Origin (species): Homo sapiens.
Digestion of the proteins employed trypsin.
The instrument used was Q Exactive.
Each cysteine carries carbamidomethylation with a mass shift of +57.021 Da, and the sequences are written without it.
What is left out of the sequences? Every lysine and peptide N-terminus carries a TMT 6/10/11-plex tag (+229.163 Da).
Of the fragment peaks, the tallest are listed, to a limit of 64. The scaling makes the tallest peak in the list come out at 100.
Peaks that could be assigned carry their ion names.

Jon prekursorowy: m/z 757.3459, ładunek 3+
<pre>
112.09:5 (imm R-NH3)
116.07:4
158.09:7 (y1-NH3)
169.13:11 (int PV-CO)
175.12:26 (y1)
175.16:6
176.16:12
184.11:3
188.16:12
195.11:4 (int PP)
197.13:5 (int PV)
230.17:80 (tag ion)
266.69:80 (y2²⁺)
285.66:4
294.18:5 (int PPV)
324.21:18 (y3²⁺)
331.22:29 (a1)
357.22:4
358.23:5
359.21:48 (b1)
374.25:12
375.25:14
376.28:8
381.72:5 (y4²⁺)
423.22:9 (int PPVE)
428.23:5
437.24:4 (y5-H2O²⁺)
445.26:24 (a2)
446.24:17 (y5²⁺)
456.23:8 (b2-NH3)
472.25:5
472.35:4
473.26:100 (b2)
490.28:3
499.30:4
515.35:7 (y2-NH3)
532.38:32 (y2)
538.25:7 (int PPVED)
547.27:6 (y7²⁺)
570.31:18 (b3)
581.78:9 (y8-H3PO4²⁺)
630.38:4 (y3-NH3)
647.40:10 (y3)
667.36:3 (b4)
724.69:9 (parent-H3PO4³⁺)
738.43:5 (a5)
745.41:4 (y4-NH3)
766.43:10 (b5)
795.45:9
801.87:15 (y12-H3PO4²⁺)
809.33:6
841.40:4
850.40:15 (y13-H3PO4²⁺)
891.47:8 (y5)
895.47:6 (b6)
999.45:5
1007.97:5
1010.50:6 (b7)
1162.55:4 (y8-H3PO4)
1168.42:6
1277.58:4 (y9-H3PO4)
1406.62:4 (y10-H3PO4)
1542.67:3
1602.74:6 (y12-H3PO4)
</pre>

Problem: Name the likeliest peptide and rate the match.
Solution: ENPPVEDS[+79.9663]SDEDDKR
Posterior probability: 90%
Runners-up: ENPPVEDSS[+79.9663]DEDDKR - 10%

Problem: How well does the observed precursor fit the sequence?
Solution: The theoretical m/z is 757.3457, which gives an error of +0.2 ppm.

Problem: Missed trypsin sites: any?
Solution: 1 missed, following K14.